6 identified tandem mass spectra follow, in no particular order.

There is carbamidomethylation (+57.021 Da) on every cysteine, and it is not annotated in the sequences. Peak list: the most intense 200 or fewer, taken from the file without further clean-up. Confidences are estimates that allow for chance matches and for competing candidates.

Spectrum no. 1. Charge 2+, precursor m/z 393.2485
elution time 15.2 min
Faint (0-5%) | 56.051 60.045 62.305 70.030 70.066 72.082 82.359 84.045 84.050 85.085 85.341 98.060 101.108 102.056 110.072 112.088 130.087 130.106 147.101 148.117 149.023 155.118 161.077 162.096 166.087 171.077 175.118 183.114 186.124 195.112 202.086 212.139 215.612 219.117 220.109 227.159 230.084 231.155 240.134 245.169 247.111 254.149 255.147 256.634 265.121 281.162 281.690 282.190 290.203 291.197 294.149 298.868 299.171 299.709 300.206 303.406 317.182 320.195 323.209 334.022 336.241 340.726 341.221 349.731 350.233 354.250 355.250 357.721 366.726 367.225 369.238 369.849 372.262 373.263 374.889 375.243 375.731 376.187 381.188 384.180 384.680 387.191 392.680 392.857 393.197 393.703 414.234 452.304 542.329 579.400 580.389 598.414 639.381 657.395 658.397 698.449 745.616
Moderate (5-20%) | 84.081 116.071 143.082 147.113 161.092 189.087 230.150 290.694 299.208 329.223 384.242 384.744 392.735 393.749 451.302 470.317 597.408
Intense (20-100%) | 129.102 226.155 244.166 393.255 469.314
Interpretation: STKPKPK
Conf.: 99%
Mass error: +2.2 ppm
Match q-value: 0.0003
Stretches of unproven order: none
What each peak is: 147.11 y1 +K, 244.17 y2 +P, 372.26 y3 +K, 469.31 y4 +P, 597.41 y5 +K, 299.21 y5++, 698.45 y6 +T, 349.73 y6++, 189.09 b2 +ST, 317.18 b3 +K, 414.23 b4 +P, 542.33 b5 +K, 639.38 b6 +P, 320.20 b6++, 129.10 y1-H2O, 130.09 y1-NH3, 226.16 y2-H2O, 354.25 y3-H2O, 451.30 y4-H2O, 290.69 y5-NH3++, 340.73 y6-H2O++, 341.22 y6-NH3++, 171.08 b2-H2O, 299.17 b3-H2O, 60.05 a1, 161.09 a2, 384.24 p-H2O++, 212.14 int. TK-H2O, 230.15 int. TK, 323.21 int. PKP, 70.07 Imm-P, 84.08 Imm-K-NH3, 101.11 Imm-K, 85.09 Imm-K-NH3 M+1, 130.11 y1-H2O M+1, 148.12 y1 M+1, 162.10 a2 M+1, 227.16 y2-H2O M+1, 231.16 int. TK M+1, 245.17 y2 M+1, 291.20 y5-NH3++ M+1, 299.71 y5++ M+1, 350.23 y6++ M+1, 355.25 y3-H2O M+1, 373.26 y3 M+1, 384.74 p-H2O++ M+1, 452.30 y4-H2O M+1, 470.32 y4 M+1, 598.41 y5 M+1

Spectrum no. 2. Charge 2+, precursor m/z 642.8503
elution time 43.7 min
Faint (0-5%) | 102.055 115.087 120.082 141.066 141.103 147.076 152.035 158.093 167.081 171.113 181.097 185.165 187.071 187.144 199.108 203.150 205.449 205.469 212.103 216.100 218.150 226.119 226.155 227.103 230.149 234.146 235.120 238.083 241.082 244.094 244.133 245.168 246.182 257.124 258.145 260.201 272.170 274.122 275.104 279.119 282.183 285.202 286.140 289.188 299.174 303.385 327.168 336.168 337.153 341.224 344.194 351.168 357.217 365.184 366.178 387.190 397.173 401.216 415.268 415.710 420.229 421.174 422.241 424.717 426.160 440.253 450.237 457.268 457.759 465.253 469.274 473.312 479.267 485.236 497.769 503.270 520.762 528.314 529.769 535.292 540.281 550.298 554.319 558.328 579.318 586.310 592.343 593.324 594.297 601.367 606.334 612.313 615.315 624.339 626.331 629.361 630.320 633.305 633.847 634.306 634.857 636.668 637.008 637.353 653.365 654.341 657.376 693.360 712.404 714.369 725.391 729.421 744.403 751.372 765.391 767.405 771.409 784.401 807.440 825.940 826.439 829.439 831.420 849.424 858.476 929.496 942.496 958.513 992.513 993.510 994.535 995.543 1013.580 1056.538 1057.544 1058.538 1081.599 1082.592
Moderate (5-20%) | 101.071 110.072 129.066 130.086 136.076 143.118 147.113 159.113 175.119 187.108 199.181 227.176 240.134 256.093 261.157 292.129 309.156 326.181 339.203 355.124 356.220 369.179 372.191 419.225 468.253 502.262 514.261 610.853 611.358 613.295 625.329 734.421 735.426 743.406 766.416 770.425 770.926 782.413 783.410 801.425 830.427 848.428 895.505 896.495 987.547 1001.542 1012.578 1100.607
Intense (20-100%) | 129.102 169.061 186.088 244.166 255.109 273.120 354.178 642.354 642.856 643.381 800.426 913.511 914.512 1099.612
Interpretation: ILEVHVDKGM(+15.99)K
Conf.: 90%
Mass error: -3.7 ppm
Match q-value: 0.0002
Stretches of unproven order: G9-M10
What each peak is: 147.11 y1 +K, 351.17 y3 +GM(+15.99), 479.27 y4 +K, 594.30 y5 +D, 693.36 y6 +V, 830.43 y7 +H, 415.71 y7++, 929.50 y8 +V, 465.25 y8++, 1058.54 y9 +E, 529.77 y9++, 586.31 y10++ +L, 227.18 b2 +IL, 356.22 b3 +E, 592.34 b5 +VH, 129.10 y1-H2O, 130.09 y1-NH3, 230.15 y2-CH4SO, 415.27 y4-CH4SO, 629.36 y6-CH4SO, 994.54 y9-CH4SO, 497.77 y9-CH4SO++, 520.76 y9-H2O++, 199.18 a2, 610.85 p-CH4SO++, 633.85 p-H2O++, 642.86 p++, 102.06 Imm-E, 110.07 Imm-H, 611.36 p-CH4SO++ M+1, 995.54 y9-CH4SO M+1

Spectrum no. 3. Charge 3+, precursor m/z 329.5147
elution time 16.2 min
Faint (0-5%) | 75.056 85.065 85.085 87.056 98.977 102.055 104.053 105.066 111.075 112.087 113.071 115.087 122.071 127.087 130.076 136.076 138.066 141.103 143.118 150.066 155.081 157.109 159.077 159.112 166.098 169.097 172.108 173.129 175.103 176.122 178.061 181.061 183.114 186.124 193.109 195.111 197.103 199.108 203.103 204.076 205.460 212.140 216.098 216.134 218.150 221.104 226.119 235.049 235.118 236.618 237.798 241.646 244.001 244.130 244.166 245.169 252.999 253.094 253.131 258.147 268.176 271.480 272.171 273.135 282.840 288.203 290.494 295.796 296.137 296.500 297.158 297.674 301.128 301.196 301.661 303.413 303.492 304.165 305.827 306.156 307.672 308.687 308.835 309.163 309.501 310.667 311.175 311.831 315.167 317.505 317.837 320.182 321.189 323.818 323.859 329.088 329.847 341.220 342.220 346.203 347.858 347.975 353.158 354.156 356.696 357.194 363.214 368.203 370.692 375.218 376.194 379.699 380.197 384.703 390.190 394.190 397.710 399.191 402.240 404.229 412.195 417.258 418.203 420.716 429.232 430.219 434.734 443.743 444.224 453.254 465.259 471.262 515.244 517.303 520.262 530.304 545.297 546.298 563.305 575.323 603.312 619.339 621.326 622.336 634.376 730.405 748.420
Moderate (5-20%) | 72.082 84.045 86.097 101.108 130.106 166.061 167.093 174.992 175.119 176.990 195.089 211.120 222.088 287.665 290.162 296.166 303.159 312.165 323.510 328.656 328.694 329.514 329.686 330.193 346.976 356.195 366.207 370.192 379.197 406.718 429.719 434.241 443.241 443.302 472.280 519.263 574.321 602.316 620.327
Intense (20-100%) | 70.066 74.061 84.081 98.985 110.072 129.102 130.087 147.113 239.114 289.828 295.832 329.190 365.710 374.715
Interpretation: THGGPRPHK
Conf.: 90%
Mass error: +1.7 ppm
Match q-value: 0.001
Stretches of unproven order: P5-H8
What each peak is: 147.11 y1 +K, 74.06 y1++, 634.38 y5, 346.20 y6++ +G, 748.42 y7 +G, 374.72 y7++, 443.24 y8++ +H, 295.83 y8+++, 239.11 b2 +TH, 296.14 b3 +G, 353.16 b4 +G, 420.72 b8++, 129.10 y1-H2O, 130.09 y1-NH3, 363.21 y3-H2O, 434.73 y8-NH3++, 221.10 b2-H2O, 211.12 a2, 323.51 p-H2O+++, 329.51 p+++, 368.20 int. GGPR, 70.07 Imm-P, 84.08 Imm-K-NH3, 101.11 Imm-K, 110.07 Imm-H, 112.09 Imm-R-NH3, 85.09 Imm-K-NH3 M+1, 111.08 Imm-H M+1, 130.11 y1-H2O M+1, 296.17 y8+++ M+1, 296.50 y8+++ M+2, 329.85 p+++ M+1, 375.22 y7++ M+1, 443.74 y8++ M+1

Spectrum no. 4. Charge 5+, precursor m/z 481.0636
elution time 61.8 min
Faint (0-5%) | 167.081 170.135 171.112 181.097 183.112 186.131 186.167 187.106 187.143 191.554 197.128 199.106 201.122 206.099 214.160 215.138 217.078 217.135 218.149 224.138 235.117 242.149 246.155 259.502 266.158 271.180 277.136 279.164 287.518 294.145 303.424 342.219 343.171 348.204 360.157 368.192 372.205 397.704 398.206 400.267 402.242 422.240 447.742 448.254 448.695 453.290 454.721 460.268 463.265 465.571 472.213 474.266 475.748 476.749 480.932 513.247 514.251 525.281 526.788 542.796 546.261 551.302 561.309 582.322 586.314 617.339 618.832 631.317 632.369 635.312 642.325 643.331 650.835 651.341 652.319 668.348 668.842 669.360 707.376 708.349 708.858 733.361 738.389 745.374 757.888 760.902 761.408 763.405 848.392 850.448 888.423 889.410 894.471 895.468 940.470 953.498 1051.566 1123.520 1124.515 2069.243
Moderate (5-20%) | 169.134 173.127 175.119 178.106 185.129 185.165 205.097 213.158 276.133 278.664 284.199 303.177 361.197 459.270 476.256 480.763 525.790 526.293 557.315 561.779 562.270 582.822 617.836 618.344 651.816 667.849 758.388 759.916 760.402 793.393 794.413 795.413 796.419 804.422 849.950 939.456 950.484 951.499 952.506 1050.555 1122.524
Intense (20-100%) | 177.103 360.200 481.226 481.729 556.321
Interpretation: ALVLPHIASHHQVDPTEPVGGAR
Conf.: 90%
Mass error: +6.4 ppm
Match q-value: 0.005
Stretches of unproven order: A1-L2, L4-D14, P15-E17
What each peak is: 175.12 y1 +R, 246.16 y2 +A, 303.18 y3 +G, 360.20 y4 +G, 459.27 y5 +V, 556.32 y6 +P, 278.66 y6++, 185.13 b2 +AL, 284.20 b3 +V, 759.92 b14++, 343.17 y4-NH3, 1050.56 y20-H2O++, 849.95 b16-H2O++, 348.20 int. LPH, 643.33 int. PHIASH, 186.13 b2 M+1, 279.16 y6++ M+1, 850.45 b16-H2O++ M+1

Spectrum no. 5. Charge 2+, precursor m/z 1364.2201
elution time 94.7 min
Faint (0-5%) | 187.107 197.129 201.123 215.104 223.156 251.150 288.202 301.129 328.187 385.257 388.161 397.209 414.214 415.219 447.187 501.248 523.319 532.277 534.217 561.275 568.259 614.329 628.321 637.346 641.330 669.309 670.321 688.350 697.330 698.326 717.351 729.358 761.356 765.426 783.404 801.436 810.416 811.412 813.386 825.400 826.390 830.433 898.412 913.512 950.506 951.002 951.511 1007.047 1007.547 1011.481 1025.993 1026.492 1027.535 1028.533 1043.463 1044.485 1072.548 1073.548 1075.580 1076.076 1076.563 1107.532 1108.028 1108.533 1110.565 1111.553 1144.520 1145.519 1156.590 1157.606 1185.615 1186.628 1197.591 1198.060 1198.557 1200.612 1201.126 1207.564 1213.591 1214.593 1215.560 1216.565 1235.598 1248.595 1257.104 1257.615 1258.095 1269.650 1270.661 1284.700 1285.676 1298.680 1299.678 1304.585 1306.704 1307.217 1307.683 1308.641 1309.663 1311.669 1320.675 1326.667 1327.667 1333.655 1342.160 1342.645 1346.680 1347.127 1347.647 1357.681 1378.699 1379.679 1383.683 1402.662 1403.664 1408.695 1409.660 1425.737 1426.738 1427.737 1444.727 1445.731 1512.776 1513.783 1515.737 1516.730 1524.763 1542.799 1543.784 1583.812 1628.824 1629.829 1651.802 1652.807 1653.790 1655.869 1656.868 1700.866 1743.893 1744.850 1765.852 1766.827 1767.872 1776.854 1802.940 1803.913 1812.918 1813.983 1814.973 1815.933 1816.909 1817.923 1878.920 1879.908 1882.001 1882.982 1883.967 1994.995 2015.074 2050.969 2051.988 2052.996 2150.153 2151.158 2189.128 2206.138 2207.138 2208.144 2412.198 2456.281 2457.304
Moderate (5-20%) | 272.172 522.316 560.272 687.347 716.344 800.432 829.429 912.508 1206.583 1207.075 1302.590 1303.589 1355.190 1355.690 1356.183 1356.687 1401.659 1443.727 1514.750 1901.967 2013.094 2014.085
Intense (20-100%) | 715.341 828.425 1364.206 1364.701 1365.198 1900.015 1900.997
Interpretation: DVLSYHIPFLVSSIEDFKDHIPR
Conf.: 99%
Mass error: +6.9 ppm
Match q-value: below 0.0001
Stretches of unproven order: P22-R23
What each peak is: 272.17 y2 +PR, 385.26 y3 +I, 522.32 y4 +H, 637.35 y5 +D, 765.43 y6 +K, 912.51 y7 +F, 1027.54 y8 +D, 1156.59 y9 +E, 1269.65 y10 +I, 1443.73 y12 +SS, 1542.80 y13 +V, 1655.87 y14 +L, 1802.94 y15 +F, 1900.02 y16 +P, 950.51 y16++, 2013.09 y17 +I, 1007.05 y17++, 2150.15 y18 +H, 1075.58 y18++, 1200.61 y20++ +SY, 1306.70 y22++ +VL, 215.10 b2 +DV, 328.19 b3 +L, 415.22 b4 +S, 715.34 b6 +YH, 828.43 b7 +I, 1072.55 b9 +PF, 1185.62 b10 +L, 1284.70 b11 +V, 1815.93 b16, 2206.14 b19 +FKD, 2456.28 b21 +HI, 1425.74 y12-H2O, 1524.76 y13-H2O, 1882.00 y16-H2O, 397.21 b4-H2O, 560.27 b5-H2O, 697.33 b6-H2O, 810.42 b7-H2O, 187.11 a2, 687.35 a6, 800.43 a7, 1355.19 p-H2O++, 1355.69 p-NH3++, 1364.21 p++, 201.12 int. LS, 223.16 int. HI-CO, 251.15 int. HI, 301.13 int. YH, 388.16 int. SYH, 414.21 int. YHI, 501.25 int. LSYH, 523.32 y4 M+1, 561.28 b5-H2O M+1, 688.35 a6 M+1, 716.34 b6 M+1, 717.35 b6 M+2, 801.44 a7 M+1, 811.41 b7-H2O M+1, 829.43 b7 M+1, 830.43 b7 M+2, 913.51 y7 M+1, 951.00 y16++ M+1, 951.51 y16++ M+2, 1007.55 y17++ M+1, 1028.53 y8 M+1, 1073.55 b9 M+1, 1076.08 y18++ M+1, 1186.63 b10 M+1, 1270.66 y10 M+1, 1307.22 y22++ M+1, 1356.18 p-NH3++ M+1, 1356.69 p-NH3++ M+2, 1364.70 p++ M+1, 1365.20 p++ M+2, 1426.74 y12-H2O M+1, 1427.74 y12-H2O M+2, 1444.73 y12 M+1, 1445.73 y12 M+2, 1656.87 y14 M+1, 2014.09 y17 M+1, 2015.07 y17 M+2, 2151.16 y18 M+1, 2207.14 b19 M+1, 2208.14 b19 M+2, 2457.30 b21 M+1

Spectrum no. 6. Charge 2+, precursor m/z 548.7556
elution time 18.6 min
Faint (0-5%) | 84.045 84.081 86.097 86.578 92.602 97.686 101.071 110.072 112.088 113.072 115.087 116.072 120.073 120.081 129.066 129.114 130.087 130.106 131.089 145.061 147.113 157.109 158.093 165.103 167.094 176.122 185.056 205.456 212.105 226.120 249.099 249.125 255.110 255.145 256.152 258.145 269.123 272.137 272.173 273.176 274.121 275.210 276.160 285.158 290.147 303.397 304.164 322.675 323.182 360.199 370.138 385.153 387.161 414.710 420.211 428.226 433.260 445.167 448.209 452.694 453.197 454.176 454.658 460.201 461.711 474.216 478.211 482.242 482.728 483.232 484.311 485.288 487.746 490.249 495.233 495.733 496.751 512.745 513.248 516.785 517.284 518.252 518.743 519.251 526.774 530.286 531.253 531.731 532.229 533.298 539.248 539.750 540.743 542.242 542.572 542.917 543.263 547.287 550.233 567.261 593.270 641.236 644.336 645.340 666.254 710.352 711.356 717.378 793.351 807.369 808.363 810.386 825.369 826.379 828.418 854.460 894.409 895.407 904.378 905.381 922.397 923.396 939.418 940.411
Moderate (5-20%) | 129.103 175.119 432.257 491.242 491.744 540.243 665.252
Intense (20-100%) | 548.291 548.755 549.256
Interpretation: DRDYDKER
Conf.: 99%
Mass error: +2.0 ppm
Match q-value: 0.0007
Stretches of unproven order: Y4-D5
What each peak is: 175.12 y1 +R, 304.16 y2 +E, 432.26 y3 +K, 710.35 y5 +YD, 825.37 y6 +D, 491.24 y7++ +R, 272.14 b2 +DR, 387.16 b3 +D, 665.25 b5 +YD, 793.35 b6 +K, 922.40 b7 +E, 157.11 y1-H2O, 158.09 y1-NH3, 807.37 y6-H2O, 482.24 y7-H2O++, 482.73 y7-NH3++, 255.11 b2-NH3, 370.14 b3-NH3, 904.38 b7-H2O, 452.69 b7-H2O++, 539.75 p-H2O++, 540.24 p-NH3++, 548.76 p++, 258.15 int. KE, 84.05 Imm-E-H2O, 84.08 Imm-K-NH3, 112.09 Imm-R-NH3, 129.11 Imm-R, 176.12 y1 M+1, 433.26 y3 M+1, 453.20 b7-H2O++ M+1, 483.23 y7-NH3++ M+1, 491.74 y7++ M+1, 540.74 p-NH3++ M+1, 549.26 p++ M+1, 666.25 b5 M+1, 711.36 y5 M+1, 826.38 y6 M+1, 905.38 b7-H2O M+1, 923.40 b7 M+1

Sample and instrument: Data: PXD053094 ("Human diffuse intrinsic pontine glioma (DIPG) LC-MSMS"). In terms of species, the sample is from Homo sapiens. Sample details: material: anti-Flag immunoprecipitate from whole-cell lysate; extract: Flag affinity pull-down, SDS-PAGE gel bands. The protease used was trypsin. These are HCD spectra acquired on Q Exactive HF.